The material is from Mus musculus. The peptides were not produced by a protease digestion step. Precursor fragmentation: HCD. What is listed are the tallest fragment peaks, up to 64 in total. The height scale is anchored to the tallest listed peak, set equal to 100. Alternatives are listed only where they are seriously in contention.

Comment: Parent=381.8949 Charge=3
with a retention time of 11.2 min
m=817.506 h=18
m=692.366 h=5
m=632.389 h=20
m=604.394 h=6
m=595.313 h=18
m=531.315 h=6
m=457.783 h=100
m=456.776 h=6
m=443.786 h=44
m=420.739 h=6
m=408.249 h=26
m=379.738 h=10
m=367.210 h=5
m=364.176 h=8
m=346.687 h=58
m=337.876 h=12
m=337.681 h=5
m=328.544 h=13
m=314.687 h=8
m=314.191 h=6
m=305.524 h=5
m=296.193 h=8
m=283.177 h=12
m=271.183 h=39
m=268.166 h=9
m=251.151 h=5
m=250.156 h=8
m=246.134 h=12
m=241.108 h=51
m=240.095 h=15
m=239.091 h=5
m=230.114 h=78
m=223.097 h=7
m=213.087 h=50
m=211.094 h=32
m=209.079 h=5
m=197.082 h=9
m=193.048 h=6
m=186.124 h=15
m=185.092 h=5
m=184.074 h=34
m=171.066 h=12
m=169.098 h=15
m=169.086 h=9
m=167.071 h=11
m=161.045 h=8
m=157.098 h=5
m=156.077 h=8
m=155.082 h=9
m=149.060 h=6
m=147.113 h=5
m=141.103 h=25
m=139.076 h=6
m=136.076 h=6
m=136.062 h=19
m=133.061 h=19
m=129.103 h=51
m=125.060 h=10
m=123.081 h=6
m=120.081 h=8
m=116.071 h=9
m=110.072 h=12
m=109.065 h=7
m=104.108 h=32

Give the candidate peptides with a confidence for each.
1. PGKPKHLGVPN (confident)

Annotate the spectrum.
133.061 → y1
230.114 → y2
155.082 → b2
283.177 → b3
379.738 → b7++
408.249 → b8++
457.783 → b9++
213.087 → y2-NH3
314.191 → b6-H2O++
632.389 → int(PKHLGV)
110.072 → Imm-H

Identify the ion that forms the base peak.
The ion b9++ accounts for m/z 457.783: the first 9 residues (PGKPKHLGV), charge 2+.